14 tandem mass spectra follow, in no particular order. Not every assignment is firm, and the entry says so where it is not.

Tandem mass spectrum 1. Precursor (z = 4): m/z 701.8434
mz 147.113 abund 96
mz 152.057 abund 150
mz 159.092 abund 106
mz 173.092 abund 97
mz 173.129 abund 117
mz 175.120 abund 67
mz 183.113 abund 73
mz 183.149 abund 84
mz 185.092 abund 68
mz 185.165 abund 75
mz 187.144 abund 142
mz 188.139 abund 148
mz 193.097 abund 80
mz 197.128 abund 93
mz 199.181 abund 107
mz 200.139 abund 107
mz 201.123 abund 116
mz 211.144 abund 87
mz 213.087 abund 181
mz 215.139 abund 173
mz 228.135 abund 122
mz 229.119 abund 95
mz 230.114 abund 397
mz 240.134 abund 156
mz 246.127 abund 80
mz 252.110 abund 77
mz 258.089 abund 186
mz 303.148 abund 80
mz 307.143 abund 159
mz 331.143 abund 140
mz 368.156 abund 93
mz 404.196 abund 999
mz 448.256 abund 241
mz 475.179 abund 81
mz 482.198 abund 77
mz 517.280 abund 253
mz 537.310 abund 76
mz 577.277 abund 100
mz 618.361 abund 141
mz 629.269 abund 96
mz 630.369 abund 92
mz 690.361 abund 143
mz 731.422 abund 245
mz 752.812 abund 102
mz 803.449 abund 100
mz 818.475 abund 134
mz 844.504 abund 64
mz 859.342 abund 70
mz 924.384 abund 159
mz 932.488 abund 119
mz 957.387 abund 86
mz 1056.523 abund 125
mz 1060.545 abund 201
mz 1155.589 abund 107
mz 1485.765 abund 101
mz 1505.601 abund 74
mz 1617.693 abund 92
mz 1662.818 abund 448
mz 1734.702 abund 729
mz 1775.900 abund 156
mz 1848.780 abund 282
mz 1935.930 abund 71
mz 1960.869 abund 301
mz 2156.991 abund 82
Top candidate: TEHNFC[Carbamidomethyl]SEETVREDILLTLLPC[Carbamidomethyl]K [99%]
Peak labels: 147.11 y1 | 213.09 b2-H2O | 307.14 y2 | 368.16 b3 | 404.20 y3 | 482.20 b4 | 517.28 y4 | 629.27 b5 | 630.37 y5 | 859.34 b14-NH3++ | 1734.70 b14 | 1960.87 b16 | 2156.99 b18-H2O

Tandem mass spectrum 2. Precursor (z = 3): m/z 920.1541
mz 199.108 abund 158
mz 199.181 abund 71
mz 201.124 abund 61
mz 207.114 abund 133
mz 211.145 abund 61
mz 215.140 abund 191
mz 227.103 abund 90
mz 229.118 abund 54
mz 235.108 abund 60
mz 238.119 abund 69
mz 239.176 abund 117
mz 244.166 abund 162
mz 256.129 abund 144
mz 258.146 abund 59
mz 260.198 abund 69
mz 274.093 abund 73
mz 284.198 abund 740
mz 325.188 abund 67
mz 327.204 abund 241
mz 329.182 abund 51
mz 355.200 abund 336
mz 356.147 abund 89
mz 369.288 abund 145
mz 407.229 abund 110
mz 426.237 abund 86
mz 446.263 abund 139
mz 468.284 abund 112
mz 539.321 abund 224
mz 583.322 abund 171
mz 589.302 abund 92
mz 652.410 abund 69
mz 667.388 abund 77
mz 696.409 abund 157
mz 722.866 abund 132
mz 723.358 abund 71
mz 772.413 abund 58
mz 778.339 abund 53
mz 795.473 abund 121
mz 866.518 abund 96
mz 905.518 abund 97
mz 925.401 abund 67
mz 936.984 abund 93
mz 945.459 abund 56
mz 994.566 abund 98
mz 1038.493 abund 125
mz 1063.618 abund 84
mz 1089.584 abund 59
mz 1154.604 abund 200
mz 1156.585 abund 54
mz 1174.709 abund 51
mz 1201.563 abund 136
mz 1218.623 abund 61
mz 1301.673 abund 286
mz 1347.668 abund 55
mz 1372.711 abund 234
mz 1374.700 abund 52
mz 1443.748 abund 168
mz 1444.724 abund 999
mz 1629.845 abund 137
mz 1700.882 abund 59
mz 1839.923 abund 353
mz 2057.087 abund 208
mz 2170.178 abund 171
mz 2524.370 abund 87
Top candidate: YAPTGVIAITAASVAAFC[Carbamidomethyl]QAVLHGEIK [99%]
Peak labels: 207.11 a2 | 235.11 b2 | 238.12 internal-PTG-H2O | 256.13 internal-PTG | 258.15 internal-TGV | 260.20 y2 | 284.20 internal-VIA | 329.18 internal-AASV | 355.20 internal-PTGV | 446.26 y4 | 468.28 internal-PTGVI | 539.32 internal-PTGVIA | 583.32 y5 | 589.30 b6 | 696.41 y6 | 795.47 y7 | 866.52 y8 | 936.98 y18++ | 994.57 y9 | 1154.60 y10 | 1301.67 y11 | 1372.71 y12 | 1443.75 y13 | 1629.85 y15 | 1700.88 y16 | 2057.09 y20 | 2170.18 y21 | 2524.37 y25

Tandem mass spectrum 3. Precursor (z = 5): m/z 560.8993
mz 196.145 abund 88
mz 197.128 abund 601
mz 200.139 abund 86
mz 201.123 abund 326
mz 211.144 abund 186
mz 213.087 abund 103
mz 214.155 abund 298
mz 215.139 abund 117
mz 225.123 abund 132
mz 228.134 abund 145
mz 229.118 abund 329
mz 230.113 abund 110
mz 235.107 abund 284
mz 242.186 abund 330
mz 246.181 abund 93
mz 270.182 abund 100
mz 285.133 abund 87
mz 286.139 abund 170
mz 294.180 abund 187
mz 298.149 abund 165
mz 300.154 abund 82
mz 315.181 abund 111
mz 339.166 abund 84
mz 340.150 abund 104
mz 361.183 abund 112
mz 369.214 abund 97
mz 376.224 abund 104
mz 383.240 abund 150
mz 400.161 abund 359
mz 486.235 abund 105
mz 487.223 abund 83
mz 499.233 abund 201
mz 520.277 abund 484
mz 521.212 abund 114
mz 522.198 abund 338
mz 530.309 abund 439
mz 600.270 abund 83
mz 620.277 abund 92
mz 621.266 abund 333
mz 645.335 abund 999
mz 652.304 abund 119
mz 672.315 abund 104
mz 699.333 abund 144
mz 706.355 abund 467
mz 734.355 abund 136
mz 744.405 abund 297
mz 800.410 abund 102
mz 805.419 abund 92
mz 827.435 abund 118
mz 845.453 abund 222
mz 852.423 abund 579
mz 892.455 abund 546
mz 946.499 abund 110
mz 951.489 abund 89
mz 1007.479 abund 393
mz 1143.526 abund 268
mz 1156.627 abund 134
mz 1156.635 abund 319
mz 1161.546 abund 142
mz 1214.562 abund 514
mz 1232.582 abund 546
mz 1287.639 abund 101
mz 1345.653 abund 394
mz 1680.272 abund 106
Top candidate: QIDFWKPDSATQVKPLTTVDFHVK [90%]
Peak labels: 214.16 a2 | 225.12 b2-NH3 | 246.18 y2 | 339.17 b3-H2O | 340.15 b3-NH3 | 383.24 y3 | 400.16 internal-DFH | 486.24 b4-H2O | 487.22 b4-NH3 | 499.23 internal-VDFH | 530.31 y4 | 645.34 y5 | 672.32 b5-H2O | 744.41 y6 | 800.41 b6-H2O | 827.44 y7-H2O | 845.45 y7 | 946.50 y8 | 1156.64 y10

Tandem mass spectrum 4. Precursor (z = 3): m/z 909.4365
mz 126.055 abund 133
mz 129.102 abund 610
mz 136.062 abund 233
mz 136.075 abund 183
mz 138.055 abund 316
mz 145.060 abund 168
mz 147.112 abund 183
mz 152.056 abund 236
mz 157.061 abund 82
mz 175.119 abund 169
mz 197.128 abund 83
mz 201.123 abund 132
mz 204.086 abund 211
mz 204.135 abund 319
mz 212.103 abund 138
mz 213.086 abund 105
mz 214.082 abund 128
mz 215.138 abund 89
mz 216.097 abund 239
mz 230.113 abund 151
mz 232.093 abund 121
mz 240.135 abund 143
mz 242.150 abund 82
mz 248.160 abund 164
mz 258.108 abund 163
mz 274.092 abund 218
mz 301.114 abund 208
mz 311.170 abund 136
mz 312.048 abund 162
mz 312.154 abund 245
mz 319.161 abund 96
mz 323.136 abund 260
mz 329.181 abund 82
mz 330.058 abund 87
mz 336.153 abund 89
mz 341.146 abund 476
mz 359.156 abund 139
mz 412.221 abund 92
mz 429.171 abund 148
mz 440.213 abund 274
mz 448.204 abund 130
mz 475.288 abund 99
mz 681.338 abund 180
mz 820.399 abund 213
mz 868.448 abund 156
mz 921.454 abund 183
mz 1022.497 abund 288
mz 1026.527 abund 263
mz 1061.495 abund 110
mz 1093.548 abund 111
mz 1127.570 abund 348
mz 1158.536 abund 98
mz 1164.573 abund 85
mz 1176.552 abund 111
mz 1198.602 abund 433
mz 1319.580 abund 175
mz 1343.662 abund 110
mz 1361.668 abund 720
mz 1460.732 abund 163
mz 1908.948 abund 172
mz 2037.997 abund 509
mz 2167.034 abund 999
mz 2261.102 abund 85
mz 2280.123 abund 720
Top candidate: SGSSQLEETTRPTTSAATTSEENLTK [99%]
Peak labels: 129.10 y1-H2O | 145.06 b2 | 147.11 y1 | 212.10 internal-SAA-H2O | 214.08 b3-H2O | 230.11 internal-SAA | 232.09 b3 | 248.16 y2 | 301.11 b4-H2O | 311.17 internal-SQL-H2O | 329.18 internal-SQL | 429.17 b5-H2O | 475.29 y4 | 820.40 y7 | 921.45 y8 | 1022.50 y9 | 1093.55 y10 | 1158.54 b11-H2O | 1164.57 y11 | 1176.55 b11 | 1908.95 y18 | 2038.00 y19 | 2167.03 y20 | 2280.12 y21

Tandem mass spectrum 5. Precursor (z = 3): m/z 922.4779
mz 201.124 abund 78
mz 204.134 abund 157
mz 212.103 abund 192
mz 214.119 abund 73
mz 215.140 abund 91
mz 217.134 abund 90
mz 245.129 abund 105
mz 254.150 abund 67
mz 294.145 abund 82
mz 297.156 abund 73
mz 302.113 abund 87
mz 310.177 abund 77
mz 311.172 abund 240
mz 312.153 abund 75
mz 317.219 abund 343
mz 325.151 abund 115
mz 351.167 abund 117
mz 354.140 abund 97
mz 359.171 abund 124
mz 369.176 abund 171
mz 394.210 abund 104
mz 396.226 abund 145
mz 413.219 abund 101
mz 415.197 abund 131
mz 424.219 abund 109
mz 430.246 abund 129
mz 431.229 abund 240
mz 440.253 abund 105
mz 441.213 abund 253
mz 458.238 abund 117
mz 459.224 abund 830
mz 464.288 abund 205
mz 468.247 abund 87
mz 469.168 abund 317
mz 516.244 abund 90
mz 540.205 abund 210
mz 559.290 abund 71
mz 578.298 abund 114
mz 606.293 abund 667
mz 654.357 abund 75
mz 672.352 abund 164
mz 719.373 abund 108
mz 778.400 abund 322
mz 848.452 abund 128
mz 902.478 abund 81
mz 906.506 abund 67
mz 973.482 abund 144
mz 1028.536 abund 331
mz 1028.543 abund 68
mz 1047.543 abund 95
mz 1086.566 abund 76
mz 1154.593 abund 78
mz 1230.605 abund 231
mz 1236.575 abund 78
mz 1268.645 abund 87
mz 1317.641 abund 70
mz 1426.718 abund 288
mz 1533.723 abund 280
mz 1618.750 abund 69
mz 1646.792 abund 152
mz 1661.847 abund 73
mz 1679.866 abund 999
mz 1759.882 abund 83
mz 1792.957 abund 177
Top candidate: FPNVTIWDLPGVGTTNFKPEEYLK [90%]
Peak labels: 214.12 internal-GVG | 217.13 a2 | 245.13 b2 | 254.15 internal-PGV | 311.17 internal-PNV | 359.17 b3 | 415.20 internal-IWD | 430.25 a4 | 441.21 b4-NH3 | 458.24 b4 | 516.24 internal-TIWD | 559.29 b5 | 654.36 b6-H2O | 778.40 y6 | 906.51 y7 | 973.48 b8 | 1047.54 y18++ | 1086.57 b9 | 1154.59 y20++ | 1268.65 y10 | 1426.72 y12 | 1661.85 y15-H2O | 1679.87 y15 | 1792.96 y16

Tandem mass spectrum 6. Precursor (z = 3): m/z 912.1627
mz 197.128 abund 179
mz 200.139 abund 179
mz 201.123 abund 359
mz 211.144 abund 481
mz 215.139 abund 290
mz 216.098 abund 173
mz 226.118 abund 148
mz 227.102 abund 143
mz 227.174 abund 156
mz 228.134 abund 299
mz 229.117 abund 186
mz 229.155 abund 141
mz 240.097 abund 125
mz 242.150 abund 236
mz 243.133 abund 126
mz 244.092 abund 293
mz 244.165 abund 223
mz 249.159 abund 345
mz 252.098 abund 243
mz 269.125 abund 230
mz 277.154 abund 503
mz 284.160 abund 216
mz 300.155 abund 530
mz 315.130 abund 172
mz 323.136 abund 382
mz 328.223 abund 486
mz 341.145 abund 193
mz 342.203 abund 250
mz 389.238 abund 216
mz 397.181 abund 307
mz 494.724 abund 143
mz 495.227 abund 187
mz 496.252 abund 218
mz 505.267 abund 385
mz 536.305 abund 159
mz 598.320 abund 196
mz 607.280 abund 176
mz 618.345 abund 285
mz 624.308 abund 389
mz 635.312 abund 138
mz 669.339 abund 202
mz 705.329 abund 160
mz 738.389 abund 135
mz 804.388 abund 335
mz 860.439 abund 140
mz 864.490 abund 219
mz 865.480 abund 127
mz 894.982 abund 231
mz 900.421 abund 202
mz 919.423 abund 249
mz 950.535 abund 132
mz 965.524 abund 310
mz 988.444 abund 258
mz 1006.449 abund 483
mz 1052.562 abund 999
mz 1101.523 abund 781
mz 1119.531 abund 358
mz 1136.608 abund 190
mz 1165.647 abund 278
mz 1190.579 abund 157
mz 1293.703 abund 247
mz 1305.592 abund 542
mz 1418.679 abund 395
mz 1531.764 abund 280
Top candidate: YLLDLLSQPGNQVQISTGSALFIEK [90%]
Peak labels: 216.10 internal-GSA | 249.16 a2 | 269.13 internal-PGN | 277.15 b2 | 342.20 internal-LLD | 389.24 y3 | 397.18 internal-QPGN | 496.25 internal-PGNQV | 505.27 b4 | 536.31 y4 | 618.35 b5 | 624.31 internal-PGNQVQ | 864.49 y8 | 894.98 y17++ | 965.52 y9 | 1052.56 y10 | 1165.65 y11 | 1293.70 y12

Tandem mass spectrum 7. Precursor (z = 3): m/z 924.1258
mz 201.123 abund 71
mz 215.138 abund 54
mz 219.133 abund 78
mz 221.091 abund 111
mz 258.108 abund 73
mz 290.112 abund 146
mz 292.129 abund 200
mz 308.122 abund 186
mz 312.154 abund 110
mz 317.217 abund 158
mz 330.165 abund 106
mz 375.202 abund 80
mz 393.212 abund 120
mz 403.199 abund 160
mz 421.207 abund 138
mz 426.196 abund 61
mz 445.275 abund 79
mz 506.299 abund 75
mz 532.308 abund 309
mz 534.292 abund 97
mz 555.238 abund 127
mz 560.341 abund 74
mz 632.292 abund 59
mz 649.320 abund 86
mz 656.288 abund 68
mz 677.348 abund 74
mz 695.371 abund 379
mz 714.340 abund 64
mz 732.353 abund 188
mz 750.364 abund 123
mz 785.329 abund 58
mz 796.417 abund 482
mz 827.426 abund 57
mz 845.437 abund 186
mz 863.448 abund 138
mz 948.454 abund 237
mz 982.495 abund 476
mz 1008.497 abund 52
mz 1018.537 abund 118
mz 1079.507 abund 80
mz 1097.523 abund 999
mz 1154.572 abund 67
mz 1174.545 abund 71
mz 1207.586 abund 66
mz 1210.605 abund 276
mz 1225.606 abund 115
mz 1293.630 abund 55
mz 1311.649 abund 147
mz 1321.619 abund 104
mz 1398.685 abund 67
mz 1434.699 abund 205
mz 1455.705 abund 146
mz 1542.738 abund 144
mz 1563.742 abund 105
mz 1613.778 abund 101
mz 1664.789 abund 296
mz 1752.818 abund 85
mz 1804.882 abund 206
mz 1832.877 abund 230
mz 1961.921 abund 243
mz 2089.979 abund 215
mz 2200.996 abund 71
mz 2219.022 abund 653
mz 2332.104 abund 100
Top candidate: YGTISPEEGVSYLENLDETIALQTK [60%]
Peak labels: 221.09 b2 | 560.34 y5 | 1018.54 y9 | 1752.82 b16

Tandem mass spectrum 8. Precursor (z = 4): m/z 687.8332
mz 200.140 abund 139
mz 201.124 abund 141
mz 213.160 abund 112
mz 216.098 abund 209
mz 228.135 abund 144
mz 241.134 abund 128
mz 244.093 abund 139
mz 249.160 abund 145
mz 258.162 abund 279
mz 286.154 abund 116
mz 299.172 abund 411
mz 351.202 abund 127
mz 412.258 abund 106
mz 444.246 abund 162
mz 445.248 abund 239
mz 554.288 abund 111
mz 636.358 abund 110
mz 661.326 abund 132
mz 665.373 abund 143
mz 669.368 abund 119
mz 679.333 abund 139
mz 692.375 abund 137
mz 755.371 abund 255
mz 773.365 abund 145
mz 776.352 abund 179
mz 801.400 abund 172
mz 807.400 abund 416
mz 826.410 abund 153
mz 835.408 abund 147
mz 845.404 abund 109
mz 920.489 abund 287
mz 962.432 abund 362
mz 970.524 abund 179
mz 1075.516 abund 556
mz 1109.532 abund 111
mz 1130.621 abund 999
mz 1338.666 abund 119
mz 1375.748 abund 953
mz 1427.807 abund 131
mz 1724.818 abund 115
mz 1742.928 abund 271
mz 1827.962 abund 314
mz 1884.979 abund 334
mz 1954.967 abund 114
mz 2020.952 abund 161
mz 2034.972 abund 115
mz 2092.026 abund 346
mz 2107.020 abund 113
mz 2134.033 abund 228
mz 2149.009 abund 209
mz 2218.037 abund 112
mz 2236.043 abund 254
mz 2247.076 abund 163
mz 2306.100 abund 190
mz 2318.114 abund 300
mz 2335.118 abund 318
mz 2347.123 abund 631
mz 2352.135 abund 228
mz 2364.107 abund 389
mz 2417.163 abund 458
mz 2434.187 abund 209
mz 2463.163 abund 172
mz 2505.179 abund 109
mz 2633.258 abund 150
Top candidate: DVSPLSAYEQKLQTVHASSDMEQGK [90%]
Peak labels: 845.40 y23+++ | 962.43 b9 | 1075.52 y19++ | 1954.97 b18 | 2417.16 b22 | 2633.26 y24

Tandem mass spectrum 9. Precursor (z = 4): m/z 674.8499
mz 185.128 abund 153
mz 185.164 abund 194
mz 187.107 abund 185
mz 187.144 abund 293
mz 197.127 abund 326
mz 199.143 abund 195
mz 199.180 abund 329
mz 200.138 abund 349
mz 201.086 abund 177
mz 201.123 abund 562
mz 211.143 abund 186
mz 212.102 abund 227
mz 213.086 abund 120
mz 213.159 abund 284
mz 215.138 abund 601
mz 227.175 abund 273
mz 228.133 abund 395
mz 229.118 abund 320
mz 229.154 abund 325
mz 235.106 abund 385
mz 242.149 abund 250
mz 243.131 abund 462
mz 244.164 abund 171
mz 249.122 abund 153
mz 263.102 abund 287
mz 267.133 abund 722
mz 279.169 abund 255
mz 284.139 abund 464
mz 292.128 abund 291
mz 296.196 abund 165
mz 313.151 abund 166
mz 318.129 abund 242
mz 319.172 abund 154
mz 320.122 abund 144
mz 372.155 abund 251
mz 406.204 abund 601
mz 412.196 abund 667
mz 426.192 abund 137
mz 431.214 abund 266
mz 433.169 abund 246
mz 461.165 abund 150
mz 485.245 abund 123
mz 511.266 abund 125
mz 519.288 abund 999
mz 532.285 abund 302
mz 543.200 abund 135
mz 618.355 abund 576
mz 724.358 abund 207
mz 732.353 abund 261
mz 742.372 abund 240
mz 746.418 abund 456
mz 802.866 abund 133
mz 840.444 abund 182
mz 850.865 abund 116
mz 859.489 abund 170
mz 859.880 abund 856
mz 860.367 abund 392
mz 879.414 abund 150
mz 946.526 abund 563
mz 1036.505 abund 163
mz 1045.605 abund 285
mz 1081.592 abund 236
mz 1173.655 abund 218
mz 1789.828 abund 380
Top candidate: VVGGQEATPNTWPWQVSLQVLSSGR [90%]
Peak labels: 199.14 b2 | 313.15 internal-TPN | 319.17 y3 | 406.20 y4 | 412.20 internal-PWQ | 511.27 internal-PWQV | 519.29 y5 | 618.36 y6 | 724.36 b8-H2O | 742.37 b8 | 746.42 y7 | 859.49 y8 | 946.53 y9 | 1036.51 b11-H2O | 1045.61 y10 | 1173.66 y11

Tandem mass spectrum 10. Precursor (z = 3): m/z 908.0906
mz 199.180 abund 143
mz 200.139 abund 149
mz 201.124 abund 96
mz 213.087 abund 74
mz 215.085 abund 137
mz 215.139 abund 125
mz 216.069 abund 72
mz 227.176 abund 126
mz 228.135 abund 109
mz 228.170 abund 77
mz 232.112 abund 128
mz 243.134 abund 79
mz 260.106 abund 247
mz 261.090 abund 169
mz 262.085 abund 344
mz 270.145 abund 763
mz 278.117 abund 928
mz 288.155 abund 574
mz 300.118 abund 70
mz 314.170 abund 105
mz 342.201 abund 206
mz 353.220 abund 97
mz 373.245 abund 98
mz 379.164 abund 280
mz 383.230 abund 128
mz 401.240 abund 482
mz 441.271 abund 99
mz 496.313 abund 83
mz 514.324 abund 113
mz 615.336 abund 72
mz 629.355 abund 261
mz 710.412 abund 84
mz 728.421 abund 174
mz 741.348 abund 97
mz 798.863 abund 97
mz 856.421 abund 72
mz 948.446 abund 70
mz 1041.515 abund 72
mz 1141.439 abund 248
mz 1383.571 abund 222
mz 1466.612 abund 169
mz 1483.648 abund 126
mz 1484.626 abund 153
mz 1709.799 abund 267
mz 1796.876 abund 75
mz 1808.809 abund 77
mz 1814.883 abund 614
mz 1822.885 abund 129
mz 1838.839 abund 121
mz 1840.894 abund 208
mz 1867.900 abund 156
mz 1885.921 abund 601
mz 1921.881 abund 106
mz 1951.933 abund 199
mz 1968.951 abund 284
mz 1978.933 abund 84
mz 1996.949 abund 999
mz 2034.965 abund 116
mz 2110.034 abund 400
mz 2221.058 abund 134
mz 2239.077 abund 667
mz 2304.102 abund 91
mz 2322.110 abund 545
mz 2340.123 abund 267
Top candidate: [Acetyl]-MSAAAVDPVSATPM[Oxidation]TGSKEMSLEEPK [25%]; or [Acetyl]-MSAAAVDPVSATPMTGSKEM[Oxidation]SLEEPK [20%]
Peak labels for the first candidate: 261.09 b2 | 615.34 y5 | 1838.84 y17 | 2034.97 y19 | 2221.06 b22

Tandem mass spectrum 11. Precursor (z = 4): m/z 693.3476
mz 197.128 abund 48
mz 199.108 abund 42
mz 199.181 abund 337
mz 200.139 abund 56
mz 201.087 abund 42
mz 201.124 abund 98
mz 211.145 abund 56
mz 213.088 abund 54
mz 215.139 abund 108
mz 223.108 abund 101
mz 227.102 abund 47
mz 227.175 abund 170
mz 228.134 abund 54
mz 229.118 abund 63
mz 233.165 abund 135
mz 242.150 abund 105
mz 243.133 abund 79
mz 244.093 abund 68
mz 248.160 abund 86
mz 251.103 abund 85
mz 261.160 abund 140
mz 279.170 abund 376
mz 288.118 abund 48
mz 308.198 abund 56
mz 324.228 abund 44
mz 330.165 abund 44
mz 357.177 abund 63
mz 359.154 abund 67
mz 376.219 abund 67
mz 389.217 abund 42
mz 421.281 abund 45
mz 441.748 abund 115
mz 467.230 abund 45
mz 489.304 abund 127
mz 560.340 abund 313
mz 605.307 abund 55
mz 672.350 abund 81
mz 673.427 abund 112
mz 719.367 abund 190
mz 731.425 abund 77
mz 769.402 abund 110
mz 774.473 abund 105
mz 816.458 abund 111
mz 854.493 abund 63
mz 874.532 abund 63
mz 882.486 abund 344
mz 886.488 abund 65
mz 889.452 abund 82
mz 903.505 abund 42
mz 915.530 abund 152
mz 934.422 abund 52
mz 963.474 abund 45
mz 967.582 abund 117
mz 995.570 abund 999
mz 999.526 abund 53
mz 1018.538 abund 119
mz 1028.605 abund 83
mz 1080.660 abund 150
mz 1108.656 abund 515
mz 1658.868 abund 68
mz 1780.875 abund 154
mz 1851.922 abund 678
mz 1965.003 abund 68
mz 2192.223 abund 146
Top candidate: YGTISPEEGVSYLENLDETIALQTK [90%]
Peak labels: 248.16 y2 | 376.22 y3 | 489.30 y4 | 560.34 y5 | 673.43 y6 | 774.47 y7 | 886.49 y8-NH3 | 934.42 b9 | 1018.54 y9

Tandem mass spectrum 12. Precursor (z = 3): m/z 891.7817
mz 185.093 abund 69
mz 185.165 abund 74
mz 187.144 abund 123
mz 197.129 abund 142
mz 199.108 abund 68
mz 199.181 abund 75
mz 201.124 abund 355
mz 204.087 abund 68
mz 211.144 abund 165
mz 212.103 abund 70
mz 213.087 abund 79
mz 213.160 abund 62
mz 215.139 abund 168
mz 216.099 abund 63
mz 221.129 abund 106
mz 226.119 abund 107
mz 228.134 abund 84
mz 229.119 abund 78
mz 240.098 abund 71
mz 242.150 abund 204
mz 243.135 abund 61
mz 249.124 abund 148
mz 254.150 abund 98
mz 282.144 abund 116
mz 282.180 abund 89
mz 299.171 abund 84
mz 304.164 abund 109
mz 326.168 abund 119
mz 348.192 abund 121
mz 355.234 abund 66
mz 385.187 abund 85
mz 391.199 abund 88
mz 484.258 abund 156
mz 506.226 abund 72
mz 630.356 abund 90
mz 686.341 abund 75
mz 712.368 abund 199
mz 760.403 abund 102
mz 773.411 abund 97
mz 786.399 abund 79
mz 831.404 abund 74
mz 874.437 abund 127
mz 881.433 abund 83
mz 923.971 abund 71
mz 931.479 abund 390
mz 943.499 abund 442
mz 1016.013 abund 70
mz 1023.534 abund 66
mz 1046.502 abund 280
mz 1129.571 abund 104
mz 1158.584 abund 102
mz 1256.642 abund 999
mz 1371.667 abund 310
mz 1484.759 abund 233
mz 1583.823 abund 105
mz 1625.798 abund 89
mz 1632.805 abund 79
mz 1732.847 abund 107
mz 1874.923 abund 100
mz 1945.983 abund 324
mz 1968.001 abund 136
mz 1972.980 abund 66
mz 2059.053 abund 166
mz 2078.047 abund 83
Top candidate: TVFTEQPTWVIDPIDGTTNFVHR [99%]
Peak labels: 201.12 b2 | 348.19 b3 | 385.19 internal-PTW | 484.26 internal-PTWV | 506.23 internal-FTEQ | 686.34 y12++ | 712.37 internal-PTWVID | 773.41 y6 | 931.48 y8 | 1046.50 y9 | 1256.64 y11 | 1371.67 y12 | 1484.76 y13 | 1583.82 y14 | 1968.00 y17 | 2078.05 y18-H2O

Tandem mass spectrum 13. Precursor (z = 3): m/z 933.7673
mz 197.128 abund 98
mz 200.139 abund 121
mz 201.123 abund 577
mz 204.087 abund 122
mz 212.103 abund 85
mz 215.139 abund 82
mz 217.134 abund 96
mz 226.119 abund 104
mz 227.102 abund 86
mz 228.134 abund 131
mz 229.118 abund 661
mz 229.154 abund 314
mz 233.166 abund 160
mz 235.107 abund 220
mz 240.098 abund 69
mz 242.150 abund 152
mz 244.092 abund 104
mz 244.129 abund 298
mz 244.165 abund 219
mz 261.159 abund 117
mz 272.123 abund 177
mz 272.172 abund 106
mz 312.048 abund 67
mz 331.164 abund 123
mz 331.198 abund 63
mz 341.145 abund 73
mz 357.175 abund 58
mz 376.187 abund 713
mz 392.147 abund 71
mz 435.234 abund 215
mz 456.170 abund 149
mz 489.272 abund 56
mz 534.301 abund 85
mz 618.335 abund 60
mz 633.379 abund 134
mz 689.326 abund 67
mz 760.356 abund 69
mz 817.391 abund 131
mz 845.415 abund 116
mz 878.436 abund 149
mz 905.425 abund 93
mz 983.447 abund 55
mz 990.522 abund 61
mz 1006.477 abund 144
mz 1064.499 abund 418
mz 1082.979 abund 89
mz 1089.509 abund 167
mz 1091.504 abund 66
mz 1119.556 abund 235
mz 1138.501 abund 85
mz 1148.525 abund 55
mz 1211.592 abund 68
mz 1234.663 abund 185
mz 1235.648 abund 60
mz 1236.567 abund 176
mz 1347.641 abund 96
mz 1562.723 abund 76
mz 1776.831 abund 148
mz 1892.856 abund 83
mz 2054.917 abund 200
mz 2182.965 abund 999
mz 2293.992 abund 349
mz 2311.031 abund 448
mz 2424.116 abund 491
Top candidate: no confident match

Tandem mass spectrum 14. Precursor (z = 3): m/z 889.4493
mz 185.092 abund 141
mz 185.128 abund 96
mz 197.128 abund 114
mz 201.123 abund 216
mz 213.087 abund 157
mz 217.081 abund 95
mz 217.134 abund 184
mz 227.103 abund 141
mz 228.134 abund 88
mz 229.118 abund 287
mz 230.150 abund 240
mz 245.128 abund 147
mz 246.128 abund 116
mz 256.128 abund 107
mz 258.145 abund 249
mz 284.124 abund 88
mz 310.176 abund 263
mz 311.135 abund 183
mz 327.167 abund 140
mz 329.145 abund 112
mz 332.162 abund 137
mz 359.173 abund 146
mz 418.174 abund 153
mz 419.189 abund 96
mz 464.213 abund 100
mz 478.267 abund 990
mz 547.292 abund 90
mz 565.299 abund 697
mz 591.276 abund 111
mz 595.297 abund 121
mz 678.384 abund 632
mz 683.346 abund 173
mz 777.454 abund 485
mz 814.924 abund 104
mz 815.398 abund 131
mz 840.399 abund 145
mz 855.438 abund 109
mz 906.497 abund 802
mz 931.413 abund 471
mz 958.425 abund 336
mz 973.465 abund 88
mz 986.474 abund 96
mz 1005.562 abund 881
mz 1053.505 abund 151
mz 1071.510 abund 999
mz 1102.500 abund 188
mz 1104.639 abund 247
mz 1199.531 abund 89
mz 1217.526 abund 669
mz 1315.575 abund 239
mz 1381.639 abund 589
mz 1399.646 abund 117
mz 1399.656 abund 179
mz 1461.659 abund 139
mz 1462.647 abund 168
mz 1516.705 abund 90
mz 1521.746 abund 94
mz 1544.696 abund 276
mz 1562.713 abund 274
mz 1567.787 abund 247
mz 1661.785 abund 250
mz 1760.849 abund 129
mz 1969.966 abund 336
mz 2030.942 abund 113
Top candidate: TDGSFVVHDIPSGSYVVEVISPAYK [99%]
Peak labels: 185.09 internal-PS | 201.12 internal-IS | 217.08 b2 | 229.12 internal-DI | 256.13 internal-SPA | 310.18 y2 | 329.15 internal-PSGS | 332.16 internal-PAY | 478.27 y4 | 547.29 y5-H2O | 565.30 y5 | 591.28 internal-PSGSYV | 678.38 y6 | 777.45 y7 | 906.50 y8 | 958.43 b9 | 1005.56 y9 | 1053.51 b10-H2O | 1071.51 b10 | 1104.64 y10 | 1381.64 b14-H2O | 1399.65 b14 | 1544.70 b15-H2O | 1562.71 b15 | 1661.79 b16 | 1760.85 b17

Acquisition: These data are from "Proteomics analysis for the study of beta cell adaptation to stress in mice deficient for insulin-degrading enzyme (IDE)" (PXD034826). Derived from Mus musculus. Protease used: trypsin. MS used: timsTOF. Multiply charged fragments may be listed at their singly charged m/z, since the data were charge-deconvoluted.